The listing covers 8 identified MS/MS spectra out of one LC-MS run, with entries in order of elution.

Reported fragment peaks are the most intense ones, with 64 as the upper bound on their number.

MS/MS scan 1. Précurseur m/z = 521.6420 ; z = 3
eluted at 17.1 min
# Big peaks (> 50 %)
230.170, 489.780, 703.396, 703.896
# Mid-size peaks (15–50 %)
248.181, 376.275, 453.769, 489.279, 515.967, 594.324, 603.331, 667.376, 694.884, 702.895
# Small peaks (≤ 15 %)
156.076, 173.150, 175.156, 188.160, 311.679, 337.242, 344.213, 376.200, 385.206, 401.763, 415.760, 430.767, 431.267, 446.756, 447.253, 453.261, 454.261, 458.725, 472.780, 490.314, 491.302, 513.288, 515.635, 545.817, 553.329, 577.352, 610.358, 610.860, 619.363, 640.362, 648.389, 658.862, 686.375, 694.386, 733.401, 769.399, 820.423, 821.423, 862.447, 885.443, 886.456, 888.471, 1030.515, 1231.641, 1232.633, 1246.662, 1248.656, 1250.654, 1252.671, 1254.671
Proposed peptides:
  (tmt)-NK(tmt)ENQDK(tmt) (prob. 0.99)
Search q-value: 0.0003
Protein: Ataxin-10 (Atxn10, P28658)
Location: 385-391
Interpreted peaks: 376.28 -> y1 +K(tmt), 491.30 -> y2 +D, 619.36 -> y3 +Q, 733.40 -> y4 +N, 862.45 -> y5 +E, 610.36 -> y6(2+) +K(tmt), 344.21 -> b1 +(tmt)-N, 415.76 -> b3(2+) +K(tmt)E, 472.78 -> b4(2+) +N, 594.32 -> b6(2+) +QD, 515.64 -> precursor-H2O(3+), 515.97 -> precursor-NH3(3+), 230.17 -> cleaved tag, 610.86 -> y6(2+)+i

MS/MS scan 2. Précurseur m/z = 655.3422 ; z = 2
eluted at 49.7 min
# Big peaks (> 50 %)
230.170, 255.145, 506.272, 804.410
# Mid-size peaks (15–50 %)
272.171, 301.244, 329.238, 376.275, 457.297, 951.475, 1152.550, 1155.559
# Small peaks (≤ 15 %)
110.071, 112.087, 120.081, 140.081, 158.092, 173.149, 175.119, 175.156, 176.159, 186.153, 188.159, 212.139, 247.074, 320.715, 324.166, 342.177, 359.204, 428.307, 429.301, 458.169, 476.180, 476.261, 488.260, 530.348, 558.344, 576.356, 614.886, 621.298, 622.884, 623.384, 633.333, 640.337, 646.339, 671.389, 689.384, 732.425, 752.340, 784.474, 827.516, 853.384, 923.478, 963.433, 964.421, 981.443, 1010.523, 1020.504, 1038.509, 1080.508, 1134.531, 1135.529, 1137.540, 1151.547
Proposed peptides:
  (tmt)-VQTMDFSPR (prob. 0.99)
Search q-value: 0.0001
Protein: U3 small nucleolar RNA-associated protein 18 homolog (Utp18, Q5SSI6)
Location: 520-528
Interpreted peaks: 175.12 -> y1 +R, 272.17 -> y2 +P, 359.20 -> y3 +S, 506.27 -> y4 +F, 621.30 -> y5 +D, 752.34 -> y6 +M, 853.38 -> y7 +T, 981.44 -> y8 +Q, 329.24 -> b1 +(tmt)-V, 457.30 -> b2 +Q, 558.34 -> b3 +T, 689.38 -> b4 +M, 804.41 -> b5 +D, 951.48 -> b6 +F, 1038.51 -> b7 +S, 158.09 -> y1-NH3, 255.15 -> y2-NH3, 342.18 -> y3-NH3, 488.26 -> y4-H2O, 963.43 -> y8-H2O, 964.42 -> y8-NH3, 1020.50 -> b7-H2O, 301.24 -> a1, 429.30 -> a2, 530.35 -> a3, 1010.52 -> a7, 646.34 -> precursor-H2O(2+), 247.07 -> internal MD, 476.18 -> internal QTMD, 112.09 -> immonium R-NH3, 120.08 -> immonium F, 230.17 -> cleaved tag

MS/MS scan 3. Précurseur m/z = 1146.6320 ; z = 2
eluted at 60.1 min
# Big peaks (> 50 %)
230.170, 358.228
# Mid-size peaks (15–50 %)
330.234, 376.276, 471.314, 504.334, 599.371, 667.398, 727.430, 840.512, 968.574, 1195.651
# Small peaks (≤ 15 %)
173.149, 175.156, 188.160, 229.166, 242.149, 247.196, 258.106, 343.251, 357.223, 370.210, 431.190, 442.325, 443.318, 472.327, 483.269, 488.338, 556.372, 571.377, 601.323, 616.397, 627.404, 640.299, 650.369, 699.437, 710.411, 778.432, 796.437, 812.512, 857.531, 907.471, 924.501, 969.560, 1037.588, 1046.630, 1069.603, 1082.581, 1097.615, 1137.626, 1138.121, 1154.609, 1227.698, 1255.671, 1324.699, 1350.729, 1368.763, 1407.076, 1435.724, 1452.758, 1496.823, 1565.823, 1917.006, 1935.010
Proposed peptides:
  (tmt)-QLQQLQEGTLQEYQK(tmt) (prob. 0.99)
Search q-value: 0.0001
Interpreted peaks: 376.28 -> y1 +K(tmt), 504.33 -> y2 +Q, 667.40 -> y3 +Y, 796.44 -> y4 +E, 924.50 -> y5 +Q, 1037.59 -> y6 +L, 1195.65 -> y8 +GT, 1324.70 -> y9 +E, 1452.76 -> y10 +Q, 1565.82 -> y11 +L, 1935.01 -> y14 +LQQ, 358.23 -> b1 +(tmt)-Q, 471.31 -> b2 +L, 599.37 -> b3 +Q, 727.43 -> b4 +Q, 840.51 -> b5 +L, 968.57 -> b6 +Q, 1097.62 -> b7 +E, 1255.67 -> b9 +GT, 1368.76 -> b10 +L, 1496.82 -> b11 +Q, 1917.01 -> b14 +EYQ, 650.37 -> y3-NH3, 778.43 -> y4-H2O, 907.47 -> y5-NH3, 1435.72 -> y10-NH3, 710.41 -> b4-NH3, 330.23 -> a1, 443.32 -> a2, 571.38 -> a3, 699.44 -> a4, 1137.63 -> precursor-H2O(2+), 1138.12 -> precursor-NH3(2+), 242.15 -> internal LQ, 258.11 -> internal QE, 370.21 -> internal LQQ, 230.17 -> cleaved tag

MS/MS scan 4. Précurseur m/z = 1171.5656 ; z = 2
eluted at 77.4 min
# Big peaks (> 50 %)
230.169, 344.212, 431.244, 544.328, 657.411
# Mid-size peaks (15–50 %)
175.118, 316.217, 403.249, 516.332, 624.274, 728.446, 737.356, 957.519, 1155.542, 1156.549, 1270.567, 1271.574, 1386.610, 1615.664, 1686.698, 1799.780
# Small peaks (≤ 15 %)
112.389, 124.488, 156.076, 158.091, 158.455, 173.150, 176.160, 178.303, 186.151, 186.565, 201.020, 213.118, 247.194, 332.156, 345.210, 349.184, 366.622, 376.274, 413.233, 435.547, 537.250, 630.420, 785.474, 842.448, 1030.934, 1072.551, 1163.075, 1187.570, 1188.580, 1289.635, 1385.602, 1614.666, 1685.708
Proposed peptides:
  (tmt)-NSLLAGGDDDTMSVISGMSSR (prob. 0.99)
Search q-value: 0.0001
Protein: Cohesin subunit SA-2 (Stag2, O35638)
Location: 1046-1066
Interpreted peaks: 175.12 -> y1 +R, 349.18 -> y3 +SS, 537.25 -> y5 +GM, 624.27 -> y6 +S, 737.36 -> y7 +I, 1155.54 -> y11, 1270.57 -> y12 +D, 1385.60 -> y13 +D, 1614.67 -> y16 +GGD, 1685.71 -> y17 +A, 344.21 -> b1 +(tmt)-N, 431.24 -> b2 +S, 544.33 -> b3 +L, 657.41 -> b4 +L, 728.45 -> b5 +A, 785.47 -> b6 +G, 957.52 -> b8 +GD, 1072.55 -> b9 +D, 1187.57 -> b10 +D, 158.09 -> y1-NH3, 332.16 -> y3-NH3, 413.23 -> b2-H2O, 316.22 -> a1, 403.25 -> a2, 516.33 -> a3, 230.17 -> cleaved tag, 1156.55 -> y11+i, 1188.58 -> b10+i, 1271.57 -> y12+i, 1386.61 -> y13+i

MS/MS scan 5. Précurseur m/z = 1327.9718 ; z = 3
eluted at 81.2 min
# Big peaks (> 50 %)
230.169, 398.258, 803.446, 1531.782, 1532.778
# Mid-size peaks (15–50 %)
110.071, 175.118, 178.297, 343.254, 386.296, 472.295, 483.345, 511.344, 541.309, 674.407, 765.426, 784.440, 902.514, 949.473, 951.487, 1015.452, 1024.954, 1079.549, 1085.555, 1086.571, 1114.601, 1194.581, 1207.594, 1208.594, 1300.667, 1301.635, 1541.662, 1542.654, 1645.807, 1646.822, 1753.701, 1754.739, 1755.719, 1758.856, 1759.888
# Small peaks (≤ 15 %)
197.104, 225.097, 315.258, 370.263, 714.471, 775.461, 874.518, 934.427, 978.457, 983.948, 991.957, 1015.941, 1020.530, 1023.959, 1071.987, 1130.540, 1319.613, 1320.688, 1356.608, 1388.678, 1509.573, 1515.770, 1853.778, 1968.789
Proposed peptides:
  (tmt)-LETM(ox)QTAESESAM(ox)ESHSLLNPNLQQGEGVLSSFR (prob. 0.90)
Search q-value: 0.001
Interpreted peaks: 175.12 -> y1 +R, 765.43 -> y7, 951.49 -> y9 +GE, 1079.55 -> y10 +Q, 1207.59 -> y11 +Q, 1320.69 -> y12 +L, 1531.78 -> y14 +PN, 1645.81 -> y15 +N, 343.25 -> b1 +(tmt)-L, 472.30 -> b2 +E, 949.47 -> b6, 1020.53 -> b7 +A, 784.44 -> b5-CH4SO, 1301.64 -> b10-CH4SO, 1388.68 -> b11-CH4SO, 315.26 -> a1, 110.07 -> immonium H, 230.17 -> cleaved tag, 1208.59 -> y11+i, 1532.78 -> y14+i, 1646.82 -> y15+i

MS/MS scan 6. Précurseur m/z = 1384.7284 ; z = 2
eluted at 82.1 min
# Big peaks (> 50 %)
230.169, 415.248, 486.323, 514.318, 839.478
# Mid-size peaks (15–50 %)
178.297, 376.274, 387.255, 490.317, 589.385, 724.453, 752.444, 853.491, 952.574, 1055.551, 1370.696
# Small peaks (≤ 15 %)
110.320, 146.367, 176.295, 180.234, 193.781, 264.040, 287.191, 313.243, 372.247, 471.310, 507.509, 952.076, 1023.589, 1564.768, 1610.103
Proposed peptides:
  (tmt)-GQVPLESDSVEFNNAISYVNK(tmt) (prob. 0.99)
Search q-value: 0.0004
Protein: Paired amphipathic helix protein Sin3b (Sin3b, Q62141)
Location: 143-163
Interpreted peaks: 376.27 -> y1 +K(tmt), 490.32 -> y2 +N, 589.39 -> y3 +V, 752.44 -> y4 +Y, 839.48 -> y5 +S, 1023.59 -> y7 +AI, 287.19 -> b1 +(tmt)-G, 415.25 -> b2 +Q, 514.32 -> b3 +V, 724.45 -> b5 +PL, 853.49 -> b6 +E, 1055.55 -> b8 +SD, 1370.70 -> b11 +SVE, 387.26 -> a2, 486.32 -> a3, 230.17 -> cleaved tag

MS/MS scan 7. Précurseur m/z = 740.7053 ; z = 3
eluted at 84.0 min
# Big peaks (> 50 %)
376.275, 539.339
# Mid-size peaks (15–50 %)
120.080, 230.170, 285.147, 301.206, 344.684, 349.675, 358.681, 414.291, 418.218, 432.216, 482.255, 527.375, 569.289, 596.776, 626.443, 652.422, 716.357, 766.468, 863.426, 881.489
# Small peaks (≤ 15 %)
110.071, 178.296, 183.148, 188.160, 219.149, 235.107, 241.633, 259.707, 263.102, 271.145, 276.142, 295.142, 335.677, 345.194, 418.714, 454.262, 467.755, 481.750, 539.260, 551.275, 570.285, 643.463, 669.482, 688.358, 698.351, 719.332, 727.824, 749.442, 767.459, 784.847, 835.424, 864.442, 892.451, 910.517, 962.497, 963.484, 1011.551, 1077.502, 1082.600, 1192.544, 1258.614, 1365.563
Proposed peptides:
  (tmt)-DHSFFVDDFDNLYK(tmt) (prob. 0.99)
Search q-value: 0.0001
Protein: Vitrin (Vit, Q8VHI5)
Location: 618-631
Interpreted peaks: 376.28 -> y1 +K(tmt), 539.34 -> y2 +Y, 652.42 -> y3 +L, 766.47 -> y4 +N, 881.49 -> y5 +D, 1258.61 -> y8 +DDF, 345.19 -> b1 +(tmt)-D, 482.26 -> b2 +H, 241.63 -> b2(2+), 569.29 -> b3 +S, 285.15 -> b3(2+), 716.36 -> b4 +F, 358.68 -> b4(2+), 863.43 -> b5 +F, 432.22 -> b5(2+), 962.50 -> b6 +V, 481.75 -> b6(2+), 539.26 -> b7(2+) +D, 1192.54 -> b8 +D, 596.78 -> b8(2+), 727.82 -> b10(2+) +FD, 784.85 -> b11(2+) +N, 749.44 -> y4-NH3, 551.28 -> b3-H2O, 276.14 -> b3-H2O(2+), 698.35 -> b4-H2O, 349.68 -> b4-H2O(2+), 454.26 -> a2, 688.36 -> a4, 835.42 -> a5, 235.11 -> internal SF, 263.10 -> internal DF, 295.14 -> internal FF, 110.07 -> immonium H, 120.08 -> immonium F, 230.17 -> cleaved tag

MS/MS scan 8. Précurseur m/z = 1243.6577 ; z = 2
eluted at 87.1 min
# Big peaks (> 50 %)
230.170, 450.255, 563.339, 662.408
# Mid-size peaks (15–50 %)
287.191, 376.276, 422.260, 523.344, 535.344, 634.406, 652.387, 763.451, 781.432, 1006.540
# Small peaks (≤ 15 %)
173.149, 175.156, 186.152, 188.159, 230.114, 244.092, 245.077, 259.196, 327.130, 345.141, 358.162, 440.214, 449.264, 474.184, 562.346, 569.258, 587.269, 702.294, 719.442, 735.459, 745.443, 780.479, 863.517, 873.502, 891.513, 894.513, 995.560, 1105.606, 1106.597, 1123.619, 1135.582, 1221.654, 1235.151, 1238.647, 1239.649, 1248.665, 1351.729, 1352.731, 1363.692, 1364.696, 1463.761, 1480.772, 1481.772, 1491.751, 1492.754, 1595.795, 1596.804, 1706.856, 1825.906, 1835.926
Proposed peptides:
  (tmt)-GYLVTQDELDQTLEEFK(tmt) (prob. 0.99)
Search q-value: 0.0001
Interpreted peaks: 376.28 -> y1 +K(tmt), 523.34 -> y2 +F, 652.39 -> y3 +E, 781.43 -> y4 +E, 894.51 -> y5 +L, 995.56 -> y6 +T, 1123.62 -> y7 +Q, 1238.65 -> y8 +D, 1351.73 -> y9 +L, 1480.77 -> y10 +E, 1595.80 -> y11 +D, 287.19 -> b1 +(tmt)-G, 450.26 -> b2 +Y, 563.34 -> b3 +L, 662.41 -> b4 +V, 763.45 -> b5 +T, 891.51 -> b6 +Q, 1006.54 -> b7 +D, 1135.58 -> b8 +E, 1248.67 -> b9 +L, 1363.69 -> b10 +D, 1491.75 -> b11 +Q, 1105.61 -> y7-H2O, 1106.60 -> y7-NH3, 745.44 -> b5-H2O, 873.50 -> b6-H2O, 259.20 -> a1, 422.26 -> a2, 535.34 -> a3, 735.46 -> a5, 863.52 -> a6, 1463.76 -> a11, 1235.15 -> precursor-NH3(2+), 230.11 -> internal TQ, 244.09 -> internal QD, 245.08 -> internal DE, 327.13 -> internal TQD-H2O, 345.14 -> internal TQD, 358.16 -> internal DEL, 474.18 -> internal TQDE, 230.17 -> cleaved tag, 1239.65 -> y8+i, 1352.73 -> y9+i, 1364.70 -> b10+i, 1481.77 -> y10+i, 1492.75 -> b11+i

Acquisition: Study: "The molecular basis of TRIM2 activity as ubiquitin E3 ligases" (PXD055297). The study covers Homo sapiens and Mus musculus. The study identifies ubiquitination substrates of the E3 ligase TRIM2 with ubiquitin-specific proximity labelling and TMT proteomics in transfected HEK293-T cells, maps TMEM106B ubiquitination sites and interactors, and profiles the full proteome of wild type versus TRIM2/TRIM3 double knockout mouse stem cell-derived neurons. Experimental condition: method: TMT isobaric labelling, high pH reversed-phase fractionation, nanoLC-MS/MS DDA; fraction: fraction 11. Digestion of the proteins employed trypsin. How were the ions fragmented? By HCD.